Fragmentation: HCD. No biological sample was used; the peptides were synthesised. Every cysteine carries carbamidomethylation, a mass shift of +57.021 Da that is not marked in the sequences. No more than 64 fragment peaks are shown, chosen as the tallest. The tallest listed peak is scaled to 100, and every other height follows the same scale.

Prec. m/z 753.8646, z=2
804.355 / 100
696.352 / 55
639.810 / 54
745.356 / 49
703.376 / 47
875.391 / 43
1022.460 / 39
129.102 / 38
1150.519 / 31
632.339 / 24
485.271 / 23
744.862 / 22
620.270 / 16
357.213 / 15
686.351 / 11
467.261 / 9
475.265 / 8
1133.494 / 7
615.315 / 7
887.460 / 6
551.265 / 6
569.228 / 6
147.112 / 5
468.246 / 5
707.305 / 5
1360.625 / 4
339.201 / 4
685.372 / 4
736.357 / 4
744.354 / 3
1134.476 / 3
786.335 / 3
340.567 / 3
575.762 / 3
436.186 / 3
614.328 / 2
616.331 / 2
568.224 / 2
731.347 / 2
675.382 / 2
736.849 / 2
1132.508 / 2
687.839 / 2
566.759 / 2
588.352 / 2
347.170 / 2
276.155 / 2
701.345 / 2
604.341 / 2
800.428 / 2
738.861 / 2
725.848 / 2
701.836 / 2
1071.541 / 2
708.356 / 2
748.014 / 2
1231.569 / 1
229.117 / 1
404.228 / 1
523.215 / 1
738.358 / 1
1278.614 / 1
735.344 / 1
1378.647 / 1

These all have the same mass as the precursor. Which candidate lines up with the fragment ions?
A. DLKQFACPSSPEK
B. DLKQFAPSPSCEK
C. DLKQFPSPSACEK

Chosen: B (DLKQFAPSPSCEK).

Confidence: 0.99
Labelled peaks: 129.10 [y_1-H2O], 147.11 [y_1], 229.12 [b_2], 276.16 [y_2], 339.20 [b_3-H2O], 347.17 [int QFA], 357.21 [b_3], 404.23 [int KQF], 436.19 [y_3], 467.26 [b_4-H2O], 468.25 [b_4-NH3], 475.27 [int KQFA], 485.27 [b_4], 523.22 [y_4], 566.76 [y_10-H2O(2+)], 575.76 [y_10(2+)], 604.34 [a_5], 614.33 [b_5-H2O], 615.32 [b_5-NH3], 620.27 [y_5], 632.34 [b_5], 639.81 [y_11(2+)], 675.38 [a_6], 685.37 [b_6-H2O], 686.35 [b_6-NH3], 687.84 [y_12-NH3(2+)], 696.35 [y_12(2+)], 703.38 [b_6], 707.31 [y_6], 744.86 [parent-H2O(2+)], 745.36 [parent-NH3(2+)], 800.43 [b_7], 804.36 [y_7], 875.39 [y_8], 887.46 [b_8], 1022.46 [y_9], 1071.54 [b_10], 1132.51 [y_10-H2O], 1133.49 [y_10-NH3], 1150.52 [y_10], 1231.57 [b_11], 1278.61 [y_11], 1360.63 [b_12]